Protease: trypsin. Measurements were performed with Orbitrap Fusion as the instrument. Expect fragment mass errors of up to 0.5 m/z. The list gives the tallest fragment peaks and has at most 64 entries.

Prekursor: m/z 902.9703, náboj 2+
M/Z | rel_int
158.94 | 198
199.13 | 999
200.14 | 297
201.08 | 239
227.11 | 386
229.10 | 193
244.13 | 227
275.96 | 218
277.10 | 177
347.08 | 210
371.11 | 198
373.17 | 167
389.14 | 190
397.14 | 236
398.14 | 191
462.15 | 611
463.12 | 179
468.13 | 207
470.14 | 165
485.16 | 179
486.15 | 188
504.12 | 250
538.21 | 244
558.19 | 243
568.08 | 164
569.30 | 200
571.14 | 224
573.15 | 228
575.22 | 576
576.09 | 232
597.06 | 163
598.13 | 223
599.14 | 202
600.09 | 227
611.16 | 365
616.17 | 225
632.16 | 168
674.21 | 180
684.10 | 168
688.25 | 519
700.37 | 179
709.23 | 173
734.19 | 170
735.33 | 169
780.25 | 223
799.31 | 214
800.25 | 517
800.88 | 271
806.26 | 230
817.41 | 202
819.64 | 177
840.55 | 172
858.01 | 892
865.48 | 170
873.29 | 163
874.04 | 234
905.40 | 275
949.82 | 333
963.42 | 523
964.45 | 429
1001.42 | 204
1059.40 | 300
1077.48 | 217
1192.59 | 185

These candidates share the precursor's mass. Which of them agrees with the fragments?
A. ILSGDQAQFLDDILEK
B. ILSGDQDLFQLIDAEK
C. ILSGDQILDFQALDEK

Candidate B.

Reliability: 0.99
Peaks accounted for: 199.13 a2, 462.15 y4, 575.22 y5, 963.42 y8, 688.25 y6, 227.11 b2, 558.19 y5-NH3, 576.09 y5 iso1, 275.96 y2, 799.31 y7-NH3, 347.08 y3, 468.13 b5-H2O, 371.11 b4, 486.15 b5, 463.12 y4 iso1